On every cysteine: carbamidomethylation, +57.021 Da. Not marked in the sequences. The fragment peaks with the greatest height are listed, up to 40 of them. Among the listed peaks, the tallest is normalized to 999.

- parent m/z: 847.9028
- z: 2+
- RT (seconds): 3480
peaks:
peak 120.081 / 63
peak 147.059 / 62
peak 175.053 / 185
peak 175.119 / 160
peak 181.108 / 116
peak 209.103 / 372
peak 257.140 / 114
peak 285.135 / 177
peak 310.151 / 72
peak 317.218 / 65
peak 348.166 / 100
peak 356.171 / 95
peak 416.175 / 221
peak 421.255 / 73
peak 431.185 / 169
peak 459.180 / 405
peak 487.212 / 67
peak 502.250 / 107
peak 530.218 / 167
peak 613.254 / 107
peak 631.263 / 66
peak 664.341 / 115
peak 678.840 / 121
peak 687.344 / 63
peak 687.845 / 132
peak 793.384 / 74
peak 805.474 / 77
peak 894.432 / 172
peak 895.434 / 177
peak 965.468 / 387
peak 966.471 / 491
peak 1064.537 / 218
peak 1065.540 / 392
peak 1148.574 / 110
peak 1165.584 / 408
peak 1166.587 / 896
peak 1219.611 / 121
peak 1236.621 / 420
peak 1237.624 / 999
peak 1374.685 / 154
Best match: [+43.0058]-MFHATVATENEVFR
Estimated confidence: confident
PTMs: carbamylation on the N-terminus
Precursor error: +1.7 ppm
Source protein: Gamma-interferon-inducible protein 16 (IFI16, Q16666)
Taxon: Homo sapiens
Precursor neutral mass: 1693.791 Da
Fragment ions: Imm-F 120.081, a1 147.059, b1 175.053, y1 175.119, int HA-CO 181.108, int HA 209.103, int FH-CO 257.140, int FH 285.135, int HAT 310.151, int FHA 356.171, int ATEN 416.175, y3 421.255, a3 431.185, b3 459.180, b4 530.218, b5-H2O 613.254, b5 631.263, y5 664.341, y12^2+ 687.344, y6 793.384, y7 894.432, y7 iso1 895.434, y8 965.468, y9 1064.537, y10 1165.584, y11 1236.621

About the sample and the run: Biological source: Homo sapiens. Recorded for this sample: clinical group: histologically normal; time: adult; material: monocytes; extract: basic reversed-phase peptide fractionation; method: basic reversed-phase fractionation, LTQ Orbitrap Elite; fraction: 14. The proteins were cleaved with trypsin. The fragmentation method was HCD.